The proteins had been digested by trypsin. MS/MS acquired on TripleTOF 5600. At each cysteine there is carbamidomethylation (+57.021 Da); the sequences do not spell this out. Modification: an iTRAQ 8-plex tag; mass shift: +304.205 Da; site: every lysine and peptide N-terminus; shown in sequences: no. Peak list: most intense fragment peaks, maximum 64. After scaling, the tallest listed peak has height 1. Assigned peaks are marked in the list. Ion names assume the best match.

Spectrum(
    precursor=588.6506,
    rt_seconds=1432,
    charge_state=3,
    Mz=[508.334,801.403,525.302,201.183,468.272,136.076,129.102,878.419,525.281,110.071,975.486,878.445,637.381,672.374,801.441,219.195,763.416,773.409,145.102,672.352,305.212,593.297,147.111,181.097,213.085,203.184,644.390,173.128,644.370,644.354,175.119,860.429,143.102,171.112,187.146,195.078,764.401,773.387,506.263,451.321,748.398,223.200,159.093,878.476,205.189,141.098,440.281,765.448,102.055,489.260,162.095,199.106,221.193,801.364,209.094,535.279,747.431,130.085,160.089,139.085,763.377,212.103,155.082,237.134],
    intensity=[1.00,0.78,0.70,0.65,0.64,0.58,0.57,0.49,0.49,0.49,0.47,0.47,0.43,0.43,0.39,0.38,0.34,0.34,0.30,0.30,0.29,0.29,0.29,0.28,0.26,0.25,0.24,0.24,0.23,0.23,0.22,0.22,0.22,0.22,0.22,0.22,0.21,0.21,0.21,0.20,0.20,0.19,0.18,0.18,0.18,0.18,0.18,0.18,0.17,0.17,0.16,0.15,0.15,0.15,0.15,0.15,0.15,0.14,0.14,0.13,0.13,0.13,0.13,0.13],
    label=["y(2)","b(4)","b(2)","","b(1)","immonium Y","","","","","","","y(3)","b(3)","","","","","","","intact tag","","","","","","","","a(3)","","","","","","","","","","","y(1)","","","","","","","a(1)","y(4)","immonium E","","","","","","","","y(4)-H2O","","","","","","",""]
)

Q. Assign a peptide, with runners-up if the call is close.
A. YGFEPTQEGK
Confidence: near certain
Competing matches: none

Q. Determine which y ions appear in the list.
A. y1, y2, y3 and y4.

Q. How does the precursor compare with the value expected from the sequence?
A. A theoretical m/z of 588.6523 puts the error at -2.9 ppm.